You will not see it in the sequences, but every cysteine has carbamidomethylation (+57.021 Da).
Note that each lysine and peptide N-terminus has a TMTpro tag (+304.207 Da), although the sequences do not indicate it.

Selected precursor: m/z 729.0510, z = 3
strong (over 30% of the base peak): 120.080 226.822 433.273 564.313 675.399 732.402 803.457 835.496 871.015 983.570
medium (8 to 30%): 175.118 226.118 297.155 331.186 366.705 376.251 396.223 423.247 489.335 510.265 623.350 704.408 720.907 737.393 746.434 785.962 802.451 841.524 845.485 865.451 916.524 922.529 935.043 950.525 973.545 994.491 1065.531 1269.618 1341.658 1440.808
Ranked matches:
- QMPALAGFAEQNISFTR (prob. 0.99)
Mods: only the fixed ones; Monoisotopic mass: 2184.1322 Da; Precursor neutral mass: 2184.131 Da
Interpreted peaks: imm. F 120.08, y1 175.12, b1 433.27, y4 510.27, b2 564.31, y5 623.35, a4 704.41, b4 732.40, y6 737.39, b5 845.49, y7 865.45, b6 916.52, b7 973.55, y8 994.49, y9 1065.53, y11 1269.62
Apparently also in the isolation window: ALADAGFPQAVIPPHERPFIPVLR, charge 4, m/z 729.67; its peaks: b2 489.34, b4 675.40, b5 746.43, b6 803.46, y7 841.52, b7 950.53

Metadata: Digestion protease: trypsin. The instrument used was Orbitrap Fusion Lumos.